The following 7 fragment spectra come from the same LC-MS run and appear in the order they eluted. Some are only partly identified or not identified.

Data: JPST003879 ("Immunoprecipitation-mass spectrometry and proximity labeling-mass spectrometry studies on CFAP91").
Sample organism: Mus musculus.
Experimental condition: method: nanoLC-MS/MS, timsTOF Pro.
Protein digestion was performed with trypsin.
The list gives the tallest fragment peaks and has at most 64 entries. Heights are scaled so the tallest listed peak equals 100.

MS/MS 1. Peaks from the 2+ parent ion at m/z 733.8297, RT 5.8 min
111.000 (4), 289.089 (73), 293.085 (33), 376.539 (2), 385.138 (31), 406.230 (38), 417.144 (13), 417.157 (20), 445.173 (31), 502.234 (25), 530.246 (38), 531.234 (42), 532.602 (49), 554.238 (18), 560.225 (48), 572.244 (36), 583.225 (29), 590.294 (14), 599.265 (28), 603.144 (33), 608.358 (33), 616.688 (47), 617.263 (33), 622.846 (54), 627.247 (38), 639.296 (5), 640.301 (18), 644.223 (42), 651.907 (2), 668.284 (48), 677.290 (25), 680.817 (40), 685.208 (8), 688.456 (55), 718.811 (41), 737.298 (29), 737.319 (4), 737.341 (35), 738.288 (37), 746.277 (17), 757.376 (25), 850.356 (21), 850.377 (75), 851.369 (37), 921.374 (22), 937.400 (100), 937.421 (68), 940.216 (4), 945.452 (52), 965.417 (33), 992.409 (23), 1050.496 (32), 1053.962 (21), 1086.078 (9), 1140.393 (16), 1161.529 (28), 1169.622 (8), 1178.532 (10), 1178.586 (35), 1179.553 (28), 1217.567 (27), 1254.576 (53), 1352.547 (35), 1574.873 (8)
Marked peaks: 737.298 y6, 850.377 y7, 937.421 y8, 1050.496 y9, 417.157 b3, 530.246 b4, 617.263 b5, 1161.529 y10-NH3, 599.265 b5-H2O
Suggested sequence: [Carbamidomethyl]-AC[Carbamidomethyl]QLSLNC[Carbamidomethyl]NSSR (toss-up, 40%) / something else (toss-up, 60%)

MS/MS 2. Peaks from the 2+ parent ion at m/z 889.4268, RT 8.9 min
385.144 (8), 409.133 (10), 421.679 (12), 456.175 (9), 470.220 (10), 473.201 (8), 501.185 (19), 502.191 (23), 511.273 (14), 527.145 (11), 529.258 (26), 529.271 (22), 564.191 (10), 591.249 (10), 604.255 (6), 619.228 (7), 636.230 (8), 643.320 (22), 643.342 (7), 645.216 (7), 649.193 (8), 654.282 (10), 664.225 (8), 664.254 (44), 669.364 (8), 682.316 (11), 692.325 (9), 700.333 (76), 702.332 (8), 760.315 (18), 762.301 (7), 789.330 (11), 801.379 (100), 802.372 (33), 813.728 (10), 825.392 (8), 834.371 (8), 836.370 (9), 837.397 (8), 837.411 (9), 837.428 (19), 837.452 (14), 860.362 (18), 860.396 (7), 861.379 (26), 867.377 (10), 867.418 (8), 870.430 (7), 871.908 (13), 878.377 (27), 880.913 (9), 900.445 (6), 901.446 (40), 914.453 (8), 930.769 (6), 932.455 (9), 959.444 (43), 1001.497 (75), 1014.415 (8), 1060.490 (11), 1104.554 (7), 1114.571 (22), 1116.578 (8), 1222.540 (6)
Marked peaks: 529.271 y5, 643.320 y6, 700.333 y7, 801.379 y8, 900.445 y9, 1001.497 y10, 1114.571 y11, 825.392 y15++, 501.185 b4, 664.254 b5, 878.377 b7, 682.316 y7-H2O, 760.315 b6-NH3, 860.362 b7-H2O, 959.444 b8-H2O, 1060.490 b9-H2O, 880.913 prec-NH3++
Suggested sequence: [Carbamidomethyl]-AQDEYLTVTGNPADAR (likely, 70%) / AQD[Carbamidomethyl]EYLTVTGNPADAR (long shot, 5%) / AQDE[Carbamidomethyl]YLTVTGNPADAR (long shot, 5%) / something else (long shot, 20%)

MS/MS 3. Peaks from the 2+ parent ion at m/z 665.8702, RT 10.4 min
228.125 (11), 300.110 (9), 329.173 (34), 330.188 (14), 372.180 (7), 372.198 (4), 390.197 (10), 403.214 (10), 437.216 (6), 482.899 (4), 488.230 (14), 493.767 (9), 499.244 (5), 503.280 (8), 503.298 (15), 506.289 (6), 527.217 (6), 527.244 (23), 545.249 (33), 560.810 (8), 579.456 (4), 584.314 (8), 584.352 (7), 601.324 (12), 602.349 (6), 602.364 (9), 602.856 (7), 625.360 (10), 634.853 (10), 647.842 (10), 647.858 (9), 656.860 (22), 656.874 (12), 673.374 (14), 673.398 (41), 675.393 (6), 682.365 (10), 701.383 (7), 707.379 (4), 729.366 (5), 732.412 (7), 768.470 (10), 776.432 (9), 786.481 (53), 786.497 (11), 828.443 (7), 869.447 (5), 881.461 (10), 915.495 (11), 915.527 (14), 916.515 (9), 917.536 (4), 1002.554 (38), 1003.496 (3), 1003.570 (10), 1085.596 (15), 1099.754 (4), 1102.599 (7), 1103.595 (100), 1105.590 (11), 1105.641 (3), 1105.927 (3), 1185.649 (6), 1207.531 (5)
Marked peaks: 503.298 y4, 602.364 y5, 673.398 y6, 786.481 y7, 915.527 y8, 1002.554 y9, 1103.595 y10, 545.249 b5, 729.366 b7, 828.443 b8, 372.198 y3-H2O, 584.352 y5-H2O, 768.470 y7-H2O, 1085.596 y10-H2O, 1185.649 y11-NH3, 527.244 b5-H2O, 701.383 a7, 656.860 prec-H2O++
Suggested sequence: [Carbamidomethyl]-AVTSEIAVLQSR (likely, 70%) / something else (long shot, 30%)

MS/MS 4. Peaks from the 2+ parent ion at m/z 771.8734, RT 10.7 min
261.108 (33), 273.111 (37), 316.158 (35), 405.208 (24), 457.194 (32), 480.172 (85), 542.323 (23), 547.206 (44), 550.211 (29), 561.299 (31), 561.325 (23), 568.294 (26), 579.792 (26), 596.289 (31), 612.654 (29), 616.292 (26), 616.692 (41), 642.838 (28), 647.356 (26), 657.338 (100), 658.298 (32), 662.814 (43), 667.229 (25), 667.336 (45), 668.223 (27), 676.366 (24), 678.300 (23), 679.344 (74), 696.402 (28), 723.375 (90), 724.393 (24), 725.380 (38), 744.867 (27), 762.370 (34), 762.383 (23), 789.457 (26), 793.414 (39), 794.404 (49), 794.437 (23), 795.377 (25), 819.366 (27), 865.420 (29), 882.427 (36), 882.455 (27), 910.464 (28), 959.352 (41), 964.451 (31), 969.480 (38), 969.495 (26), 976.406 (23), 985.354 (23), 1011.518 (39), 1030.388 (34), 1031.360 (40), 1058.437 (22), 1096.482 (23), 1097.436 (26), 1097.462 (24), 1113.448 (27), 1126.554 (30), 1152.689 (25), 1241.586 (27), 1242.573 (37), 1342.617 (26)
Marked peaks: 696.402 y6, 1011.518 y8, 1126.554 y9, 1241.586 y10, 1342.617 y11, 976.406 b8, 1113.448 b9, 662.814 y11-H2O++, 959.352 b8-NH3
Suggested sequence: SLTN[Deamidated]DWEEHLAVK (likely, 80%) / something else (long shot, 20%)

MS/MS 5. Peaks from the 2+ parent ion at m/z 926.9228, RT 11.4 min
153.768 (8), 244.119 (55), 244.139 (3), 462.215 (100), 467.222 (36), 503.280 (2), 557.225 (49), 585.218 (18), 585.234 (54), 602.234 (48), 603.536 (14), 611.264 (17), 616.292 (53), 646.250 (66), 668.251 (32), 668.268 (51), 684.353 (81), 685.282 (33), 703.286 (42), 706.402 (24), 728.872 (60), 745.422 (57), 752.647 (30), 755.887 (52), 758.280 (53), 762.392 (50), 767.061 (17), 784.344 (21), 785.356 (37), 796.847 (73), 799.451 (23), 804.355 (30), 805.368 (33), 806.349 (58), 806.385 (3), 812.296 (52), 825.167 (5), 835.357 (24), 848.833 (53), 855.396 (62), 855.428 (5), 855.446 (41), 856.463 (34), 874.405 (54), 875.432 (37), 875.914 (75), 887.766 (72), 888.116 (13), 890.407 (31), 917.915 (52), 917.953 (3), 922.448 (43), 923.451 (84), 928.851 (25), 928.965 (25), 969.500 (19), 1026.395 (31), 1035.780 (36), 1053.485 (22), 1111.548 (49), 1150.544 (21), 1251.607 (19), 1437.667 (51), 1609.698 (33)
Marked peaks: 462.215 y4, 922.448 y8, 1150.544 y10, 1251.607 y11, 1437.667 y13, 1609.698 y15, 805.368 y15++, 602.234 b6, 703.286 b7, 796.847 y15-NH3++, 685.282 b7-H2O, 784.344 b8-H2O, 917.915 prec-H2O++
Suggested sequence: [Carbamidomethyl]-SVGDGETVEFDVVEGEK (long shot, 35%) / something else (likely, 65%)

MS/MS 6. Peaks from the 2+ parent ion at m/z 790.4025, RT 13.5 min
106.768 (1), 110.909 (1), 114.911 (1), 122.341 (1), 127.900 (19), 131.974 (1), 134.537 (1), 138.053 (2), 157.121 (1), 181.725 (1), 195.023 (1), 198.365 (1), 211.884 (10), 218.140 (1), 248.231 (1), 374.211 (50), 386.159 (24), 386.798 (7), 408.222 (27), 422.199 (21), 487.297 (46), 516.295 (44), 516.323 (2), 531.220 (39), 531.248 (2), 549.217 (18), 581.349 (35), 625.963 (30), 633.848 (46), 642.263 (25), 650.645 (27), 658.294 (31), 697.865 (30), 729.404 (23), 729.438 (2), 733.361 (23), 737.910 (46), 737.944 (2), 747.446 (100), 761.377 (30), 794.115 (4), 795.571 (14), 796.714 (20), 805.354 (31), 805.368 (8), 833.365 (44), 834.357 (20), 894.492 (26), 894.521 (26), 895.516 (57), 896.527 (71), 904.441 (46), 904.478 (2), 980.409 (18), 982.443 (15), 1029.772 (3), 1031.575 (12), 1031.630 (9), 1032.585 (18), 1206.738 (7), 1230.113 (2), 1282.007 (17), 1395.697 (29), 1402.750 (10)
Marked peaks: 374.211 y3, 487.297 y4, 747.446 y6, 894.521 y7, 1031.575 y8, 516.295 y8++, 697.865 y11++, 386.159 b4, 833.365 b7, 980.409 b8, 531.220 b5-H2O, 805.354 a7
Suggested sequence: [Carbamidomethyl]-GAEAYHFFILAQR (toss-up, 55%) / something else (toss-up, 45%)

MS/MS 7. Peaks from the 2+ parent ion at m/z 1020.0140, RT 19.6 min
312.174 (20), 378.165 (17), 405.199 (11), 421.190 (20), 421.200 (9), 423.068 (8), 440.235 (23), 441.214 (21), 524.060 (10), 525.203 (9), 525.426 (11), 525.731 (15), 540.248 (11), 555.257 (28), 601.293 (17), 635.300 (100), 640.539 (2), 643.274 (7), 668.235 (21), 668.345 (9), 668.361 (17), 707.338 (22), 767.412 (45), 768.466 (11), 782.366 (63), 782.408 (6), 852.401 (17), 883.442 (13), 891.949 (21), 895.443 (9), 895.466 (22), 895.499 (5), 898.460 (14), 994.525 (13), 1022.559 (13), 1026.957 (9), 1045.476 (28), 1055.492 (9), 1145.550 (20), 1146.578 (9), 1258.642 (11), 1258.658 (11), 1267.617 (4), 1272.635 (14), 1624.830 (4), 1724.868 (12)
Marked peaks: 312.174 y2, 440.235 y3, 555.257 y4, 668.345 y5, 767.412 y6, 421.200 b3, 635.300 b5, 782.366 b6, 895.466 b7, 994.525 b8, 1272.635 b10, 378.165 internal YVD
Suggested sequence: [Carbamidomethyl]-VTYVDFLVYDVLDQHR (likely, 75%) / something else (long shot, 25%)